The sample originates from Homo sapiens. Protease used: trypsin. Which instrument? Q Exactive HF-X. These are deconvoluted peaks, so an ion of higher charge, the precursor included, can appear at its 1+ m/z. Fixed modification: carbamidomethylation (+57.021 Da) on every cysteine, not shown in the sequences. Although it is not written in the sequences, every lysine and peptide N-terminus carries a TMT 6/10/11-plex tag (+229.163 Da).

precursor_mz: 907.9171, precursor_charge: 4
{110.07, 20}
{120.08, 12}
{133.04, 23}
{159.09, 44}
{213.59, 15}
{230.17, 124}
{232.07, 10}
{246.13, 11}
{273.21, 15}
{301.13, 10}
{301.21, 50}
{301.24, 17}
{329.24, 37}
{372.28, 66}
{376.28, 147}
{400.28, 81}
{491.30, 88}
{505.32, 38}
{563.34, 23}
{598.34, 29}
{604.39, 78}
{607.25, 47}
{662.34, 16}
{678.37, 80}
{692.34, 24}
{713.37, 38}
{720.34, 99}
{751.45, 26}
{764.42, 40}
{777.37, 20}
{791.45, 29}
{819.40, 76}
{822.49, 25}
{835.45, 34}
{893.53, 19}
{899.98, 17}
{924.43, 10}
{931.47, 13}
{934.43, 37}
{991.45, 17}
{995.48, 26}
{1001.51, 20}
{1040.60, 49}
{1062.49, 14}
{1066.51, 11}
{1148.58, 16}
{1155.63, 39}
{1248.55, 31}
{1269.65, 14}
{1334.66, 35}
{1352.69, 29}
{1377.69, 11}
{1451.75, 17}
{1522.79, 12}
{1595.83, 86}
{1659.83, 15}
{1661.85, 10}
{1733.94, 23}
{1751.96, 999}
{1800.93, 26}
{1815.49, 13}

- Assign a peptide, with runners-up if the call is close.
  CCGLVN(+0.98)GAADWGNNFQHYPELCACLDK (high)

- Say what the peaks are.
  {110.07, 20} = imm(H)
{120.08, 12} = imm(F)
{133.04, 23} = imm(C(cam))
{159.09, 44} = imm(W)
{213.59, 15} = unassigned
{230.17, 124} = cleaved tag
{232.07, 10} = unassigned
{246.13, 11} = unassigned
{273.21, 15} = unassigned
{301.13, 10} = unassigned
{301.21, 50} = unassigned
{301.24, 17} = unassigned
{329.24, 37} = unassigned
{372.28, 66} = unassigned
{376.28, 147} = y1
{400.28, 81} = unassigned
{491.30, 88} = y2
{505.32, 38} = unassigned
{563.34, 23} = unassigned
{598.34, 29} = unassigned
{604.39, 78} = y3
{607.25, 47} = b3
{662.34, 16} = unassigned
{678.37, 80} = unassigned
{692.34, 24} = a4
{713.37, 38} = unassigned
{720.34, 99} = b4
{751.45, 26} = unassigned
{764.42, 40} = y4
{777.37, 20} = unassigned
{791.45, 29} = unassigned
{819.40, 76} = b5
{822.49, 25} = unassigned
{835.45, 34} = y5
{893.53, 19} = unassigned
{899.98, 17} = unassigned
{924.43, 10} = unassigned
{931.47, 13} = unassigned
{934.43, 37} = b6
{991.45, 17} = b7
{995.48, 26} = y6
{1001.51, 20} = unassigned
{1040.60, 49} = unassigned
{1062.49, 14} = b8
{1066.51, 11} = unassigned
{1148.58, 16} = unassigned
{1155.63, 39} = unassigned
{1248.55, 31} = b10
{1269.65, 14} = unassigned
{1334.66, 35} = y9
{1352.69, 29} = unassigned
{1377.69, 11} = unassigned
{1451.75, 17} = unassigned
{1522.79, 12} = unassigned
{1595.83, 86} = unassigned
{1659.83, 15} = unassigned
{1661.85, 10} = unassigned
{1733.94, 23} = unassigned
{1751.96, 999} = unassigned
{1800.93, 26} = unassigned
{1815.49, 13} = unassigned

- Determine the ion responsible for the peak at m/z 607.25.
  For m/z 607.25, the assignment is b3: the first 3 residues (CCG), charge 1+.

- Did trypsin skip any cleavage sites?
  It has none.

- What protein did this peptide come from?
  Tetraspanin-8 (TSPAN8, P19075), residues 151 to 177.